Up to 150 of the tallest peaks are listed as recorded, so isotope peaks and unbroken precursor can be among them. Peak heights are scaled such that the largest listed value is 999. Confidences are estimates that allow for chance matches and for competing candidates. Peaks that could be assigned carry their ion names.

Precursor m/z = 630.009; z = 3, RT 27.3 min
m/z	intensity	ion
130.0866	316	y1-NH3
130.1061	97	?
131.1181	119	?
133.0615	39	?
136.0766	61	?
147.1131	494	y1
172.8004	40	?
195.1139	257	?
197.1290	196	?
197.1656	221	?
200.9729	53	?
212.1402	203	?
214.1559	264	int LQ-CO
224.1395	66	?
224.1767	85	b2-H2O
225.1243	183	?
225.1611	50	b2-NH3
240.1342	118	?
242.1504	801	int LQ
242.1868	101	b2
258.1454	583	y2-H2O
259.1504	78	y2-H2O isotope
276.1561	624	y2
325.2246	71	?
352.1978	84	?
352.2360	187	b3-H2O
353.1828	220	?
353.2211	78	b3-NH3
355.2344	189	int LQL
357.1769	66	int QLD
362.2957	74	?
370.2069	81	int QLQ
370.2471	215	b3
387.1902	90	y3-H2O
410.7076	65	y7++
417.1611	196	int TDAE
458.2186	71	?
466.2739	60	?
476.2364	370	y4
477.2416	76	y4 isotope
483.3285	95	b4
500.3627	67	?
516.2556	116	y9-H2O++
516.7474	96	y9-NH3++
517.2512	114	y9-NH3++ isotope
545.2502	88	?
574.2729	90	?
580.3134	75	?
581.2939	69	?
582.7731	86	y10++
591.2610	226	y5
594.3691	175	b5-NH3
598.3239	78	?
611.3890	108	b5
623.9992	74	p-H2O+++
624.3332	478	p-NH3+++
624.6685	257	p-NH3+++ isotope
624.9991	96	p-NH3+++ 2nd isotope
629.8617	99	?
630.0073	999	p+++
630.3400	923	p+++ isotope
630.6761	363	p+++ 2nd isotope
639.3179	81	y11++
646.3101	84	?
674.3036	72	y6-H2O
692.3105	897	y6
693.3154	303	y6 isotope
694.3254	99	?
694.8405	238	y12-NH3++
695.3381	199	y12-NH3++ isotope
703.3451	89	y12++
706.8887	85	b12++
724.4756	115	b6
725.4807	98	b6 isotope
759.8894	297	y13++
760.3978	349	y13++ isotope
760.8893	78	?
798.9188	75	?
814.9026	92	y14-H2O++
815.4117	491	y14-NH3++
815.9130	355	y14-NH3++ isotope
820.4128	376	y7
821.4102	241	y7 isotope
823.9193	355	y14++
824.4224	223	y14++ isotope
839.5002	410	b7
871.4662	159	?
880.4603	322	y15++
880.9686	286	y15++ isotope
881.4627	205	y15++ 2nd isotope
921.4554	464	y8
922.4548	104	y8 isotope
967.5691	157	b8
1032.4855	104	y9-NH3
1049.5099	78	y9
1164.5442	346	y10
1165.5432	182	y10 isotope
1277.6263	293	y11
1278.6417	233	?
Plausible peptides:
- KLQLQLDQTKTDAEEK (very strong, 99%)
Mods: none | Intensity explained: 83% | Backbone bonds with an ion: 14 of 15 | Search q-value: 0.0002 | Organism: Dictyostelium discoideum

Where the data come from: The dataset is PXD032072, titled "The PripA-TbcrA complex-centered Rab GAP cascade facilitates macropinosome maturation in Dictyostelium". The sample was obtained from Dictyostelium discoideum. Proteins were cut into peptides with trypsin. Instrument = Q Exactive; fragmentation = HCD.